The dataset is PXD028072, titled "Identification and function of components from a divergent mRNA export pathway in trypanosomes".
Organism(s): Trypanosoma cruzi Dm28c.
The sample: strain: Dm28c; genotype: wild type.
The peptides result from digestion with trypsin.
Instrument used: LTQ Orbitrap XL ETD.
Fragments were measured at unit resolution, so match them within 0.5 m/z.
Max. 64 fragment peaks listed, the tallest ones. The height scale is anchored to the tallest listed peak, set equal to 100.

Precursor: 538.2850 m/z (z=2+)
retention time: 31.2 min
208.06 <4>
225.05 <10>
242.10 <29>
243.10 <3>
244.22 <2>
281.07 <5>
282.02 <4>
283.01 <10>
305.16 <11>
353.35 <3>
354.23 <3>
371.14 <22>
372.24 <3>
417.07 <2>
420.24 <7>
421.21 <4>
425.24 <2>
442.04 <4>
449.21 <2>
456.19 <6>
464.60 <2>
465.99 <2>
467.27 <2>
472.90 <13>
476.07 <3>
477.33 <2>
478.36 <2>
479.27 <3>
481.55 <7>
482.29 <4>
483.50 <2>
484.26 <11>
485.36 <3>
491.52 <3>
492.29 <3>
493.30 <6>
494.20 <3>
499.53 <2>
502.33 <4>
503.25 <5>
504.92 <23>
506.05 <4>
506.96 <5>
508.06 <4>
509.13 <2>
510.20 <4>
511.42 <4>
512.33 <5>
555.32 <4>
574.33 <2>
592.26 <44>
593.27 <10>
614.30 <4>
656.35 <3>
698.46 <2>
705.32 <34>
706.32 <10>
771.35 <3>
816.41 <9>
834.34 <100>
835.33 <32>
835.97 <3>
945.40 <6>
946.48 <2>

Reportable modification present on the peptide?
No modification to report.

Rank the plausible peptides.
LQEIATDTGK, 99%

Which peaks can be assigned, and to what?
305.16: y3 | 420.24: y4 | 592.26: y6 | 705.32: y7 | 834.34: y8 | 242.10: b2 | 371.14: b3 | 484.26: b4 | 555.32: b5 | 656.35: b6 | 771.35: b7 | 503.25: y5-18 | 574.33: y6-18 | 816.41: y8-18 | 945.40: y9-17 | 472.90: y9-18^2+ | 225.05: b2-17 | 467.27: b4-17 | 456.19: a4 | 372.24: b3 isotope | 485.36: b4 isotope | 593.27: y6 isotope | 706.32: y7 isotope | 835.33: y8 isotope | 946.48: y9-17 isotope

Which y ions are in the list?
y3, y4, y6, y7 and y8.

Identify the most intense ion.
The peak at m/z 834.34 is y8: the last 8 residues (EIATDTGK), charge 1+.